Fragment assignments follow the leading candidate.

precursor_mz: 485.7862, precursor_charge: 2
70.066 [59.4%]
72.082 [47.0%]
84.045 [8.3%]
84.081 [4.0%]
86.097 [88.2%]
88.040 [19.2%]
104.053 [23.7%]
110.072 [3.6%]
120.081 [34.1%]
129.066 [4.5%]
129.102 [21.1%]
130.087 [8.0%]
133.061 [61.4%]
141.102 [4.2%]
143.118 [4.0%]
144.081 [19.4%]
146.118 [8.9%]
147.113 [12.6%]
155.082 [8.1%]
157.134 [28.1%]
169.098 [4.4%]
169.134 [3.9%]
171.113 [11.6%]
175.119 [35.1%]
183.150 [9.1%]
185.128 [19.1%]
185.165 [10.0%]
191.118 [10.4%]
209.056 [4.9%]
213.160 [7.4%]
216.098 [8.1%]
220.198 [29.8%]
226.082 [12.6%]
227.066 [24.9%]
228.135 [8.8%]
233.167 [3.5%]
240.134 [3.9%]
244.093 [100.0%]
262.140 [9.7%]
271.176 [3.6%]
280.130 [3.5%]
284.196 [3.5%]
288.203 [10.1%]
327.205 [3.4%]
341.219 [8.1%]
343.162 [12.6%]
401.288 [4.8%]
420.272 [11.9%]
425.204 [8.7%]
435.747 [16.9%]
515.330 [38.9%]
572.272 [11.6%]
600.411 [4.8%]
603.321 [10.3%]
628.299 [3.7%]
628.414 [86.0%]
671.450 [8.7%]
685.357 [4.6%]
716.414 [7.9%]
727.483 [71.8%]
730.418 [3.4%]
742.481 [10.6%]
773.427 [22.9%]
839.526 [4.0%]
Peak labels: 175.119 (y1), 288.203 (y2), 401.288 (y3), 515.330 (y4), 628.414 (y5), 727.483 (y6), 244.093 (b2), 343.162 (b3), 271.176 (y2-NH3), 226.082 (b2-H2O), 227.066 (b2-NH3), 88.040 (a1), 216.098 (a2), 185.165 (VL-CO internal), 213.160 (VL internal), 228.135 (QV internal), 327.205 (VLN internal), 341.219 (QVL internal), 72.082 (imm V), 84.045 (imm Q-NH3), 86.097 (imm L/I)
Peptide: DQVLNLIR, probability 99%
Chemical formula: C42H75N13O13
Theoretical neutral mass: 969.5607 Da
Mass error: -3.0 ppm
Intensity explained: 52%
Bonds covered: 6 of 7
Protein match: Immediate early response 3-interacting protein 1 (Dmel\CG32069, Q9VTE1)
Location: 48-55
Organism: Drosophila melanogaster
Measured neutral mass: 969.558 Da

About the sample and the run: Material from Drosophila melanogaster was analysed. The protein sample was treated with trypsin for digestion. Fragment spectra were generated by HCD and measured on Q Exactive HF.